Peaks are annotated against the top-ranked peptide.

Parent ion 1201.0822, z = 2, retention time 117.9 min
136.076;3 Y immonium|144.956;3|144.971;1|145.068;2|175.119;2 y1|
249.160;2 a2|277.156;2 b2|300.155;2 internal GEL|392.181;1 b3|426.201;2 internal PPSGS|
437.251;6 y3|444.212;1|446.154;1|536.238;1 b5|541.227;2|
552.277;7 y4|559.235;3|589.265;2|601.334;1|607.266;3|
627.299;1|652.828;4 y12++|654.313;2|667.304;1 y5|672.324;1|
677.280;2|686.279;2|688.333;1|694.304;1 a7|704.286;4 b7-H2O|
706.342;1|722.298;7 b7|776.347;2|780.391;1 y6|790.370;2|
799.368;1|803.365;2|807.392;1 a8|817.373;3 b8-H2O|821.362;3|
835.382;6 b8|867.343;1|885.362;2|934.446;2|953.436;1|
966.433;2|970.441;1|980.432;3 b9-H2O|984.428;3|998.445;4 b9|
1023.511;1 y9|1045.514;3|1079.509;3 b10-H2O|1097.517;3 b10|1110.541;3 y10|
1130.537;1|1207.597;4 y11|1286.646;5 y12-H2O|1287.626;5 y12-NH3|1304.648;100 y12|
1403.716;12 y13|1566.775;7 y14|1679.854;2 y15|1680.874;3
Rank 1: YLDGSGELYVPPSGSVIDDYVR (99%)
Elemental formula: C108H161N25O37
Monoisotopic mass: 2400.1485 Da
Mass error: +0.6 ppm
Intensity explained: 78%
Backbone bonds with an ion: 15 of 21
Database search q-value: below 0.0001
Order taken from the database: Y1-L2, G4-S5, G6-E7, G14-V16, Y20-V21

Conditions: Protease: trypsin. Frag. method: HCD.